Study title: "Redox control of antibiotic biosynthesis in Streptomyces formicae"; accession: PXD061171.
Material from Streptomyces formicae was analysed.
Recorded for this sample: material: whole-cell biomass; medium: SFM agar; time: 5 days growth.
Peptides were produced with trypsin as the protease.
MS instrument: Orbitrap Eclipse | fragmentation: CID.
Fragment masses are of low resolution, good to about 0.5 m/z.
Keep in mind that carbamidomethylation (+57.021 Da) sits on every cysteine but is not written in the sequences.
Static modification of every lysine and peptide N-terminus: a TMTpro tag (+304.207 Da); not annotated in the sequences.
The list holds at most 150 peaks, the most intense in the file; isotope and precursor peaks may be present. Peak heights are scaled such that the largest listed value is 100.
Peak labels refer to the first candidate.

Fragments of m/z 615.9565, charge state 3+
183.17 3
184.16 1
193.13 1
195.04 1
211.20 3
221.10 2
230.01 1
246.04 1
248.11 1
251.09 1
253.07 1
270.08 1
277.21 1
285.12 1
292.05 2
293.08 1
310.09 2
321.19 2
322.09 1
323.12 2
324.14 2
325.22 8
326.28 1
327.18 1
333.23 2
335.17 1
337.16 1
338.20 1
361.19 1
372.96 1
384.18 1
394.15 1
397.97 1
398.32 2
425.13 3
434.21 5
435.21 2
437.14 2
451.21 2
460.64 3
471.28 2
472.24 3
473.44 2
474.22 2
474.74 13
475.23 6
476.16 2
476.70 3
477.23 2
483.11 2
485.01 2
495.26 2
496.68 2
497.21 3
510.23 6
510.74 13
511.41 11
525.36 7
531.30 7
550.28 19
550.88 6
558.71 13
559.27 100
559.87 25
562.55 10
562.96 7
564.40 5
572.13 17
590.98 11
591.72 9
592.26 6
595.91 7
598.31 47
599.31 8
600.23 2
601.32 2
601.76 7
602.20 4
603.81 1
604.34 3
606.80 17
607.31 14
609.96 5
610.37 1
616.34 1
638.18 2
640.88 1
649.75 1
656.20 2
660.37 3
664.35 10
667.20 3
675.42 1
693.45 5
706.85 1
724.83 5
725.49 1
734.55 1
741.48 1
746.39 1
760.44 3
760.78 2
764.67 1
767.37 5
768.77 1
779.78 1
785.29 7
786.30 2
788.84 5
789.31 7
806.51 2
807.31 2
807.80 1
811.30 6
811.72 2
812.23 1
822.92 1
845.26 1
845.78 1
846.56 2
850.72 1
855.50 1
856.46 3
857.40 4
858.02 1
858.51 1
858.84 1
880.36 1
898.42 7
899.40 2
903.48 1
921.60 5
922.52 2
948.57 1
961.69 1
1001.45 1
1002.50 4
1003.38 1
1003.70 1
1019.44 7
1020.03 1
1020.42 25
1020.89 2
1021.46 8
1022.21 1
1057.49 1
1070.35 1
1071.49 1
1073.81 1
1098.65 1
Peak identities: 434.21 -> b1, 435.21 -> b1 13C, 474.74 -> b5²⁺, 572.13 -> b12³⁺, 591.72 -> y11²⁺, 595.91 -> b7²⁺, 660.37 -> b8²⁺, 664.35 -> b3, 724.83 -> b9²⁺, 760.44 -> b10²⁺, 785.29 -> y8, 786.30 -> y8 13C, 788.84 -> b11²⁺, 811.30 -> b4, 857.40 -> b12²⁺, 898.42 -> y9, 899.40 -> y9 13C
Assignment: ETEFHLEEEAGHGG
Certainty: fairly high
Close rivals: none
Calculated monoisotopic mass: 1844.8502 Da
Mass error: -1.3 ppm
Explained intensity: 16%
Cleavages seen: 11 of 13
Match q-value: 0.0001